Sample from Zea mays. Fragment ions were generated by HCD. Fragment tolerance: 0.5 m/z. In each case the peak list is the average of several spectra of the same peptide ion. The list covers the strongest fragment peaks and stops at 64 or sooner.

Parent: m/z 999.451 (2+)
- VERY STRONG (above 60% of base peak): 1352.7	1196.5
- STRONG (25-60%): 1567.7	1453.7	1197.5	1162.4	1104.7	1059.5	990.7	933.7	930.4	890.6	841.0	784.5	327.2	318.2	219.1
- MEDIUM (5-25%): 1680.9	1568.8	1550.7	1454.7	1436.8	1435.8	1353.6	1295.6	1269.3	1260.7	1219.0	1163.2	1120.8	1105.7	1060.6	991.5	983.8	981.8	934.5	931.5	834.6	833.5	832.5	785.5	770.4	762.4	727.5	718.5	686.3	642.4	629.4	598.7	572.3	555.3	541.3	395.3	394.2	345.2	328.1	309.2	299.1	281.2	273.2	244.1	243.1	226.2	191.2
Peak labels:
395.3 y3
555.3 y4
642.4 y5
770.4 y6
930.4 y7
1059.5 y8
1196.5 y9
1295.6 y10
1352.7 y11
1453.7 y12
727.5 y12^2+
1567.7 y13
1680.9 y14
841.0 y14^2+
890.6 y15^2+
219.1 b2
318.2 b3
718.5 y12-H2O^2+
1550.7 y13-NH3
629.4 b6-NH3
191.2 a2
784.5 y13^2+ or b8-H2O
990.7 precursor-H2O^2+
931.5 y7 isotope
1060.6 y8 isotope
1197.5 y9 isotope
1353.6 y11 isotope
1454.7 y12 isotope
1568.8 y13 isotope
Call: FAVLNTGVHEC(cam)QSC(cam)GYR
Estimated confidence: 0.99
Modified residues: carbamidomethylation on C11 and carbamidomethylation on C14
Chemical formula: C84H128N26O27S2
Bonds covered: 13 of 16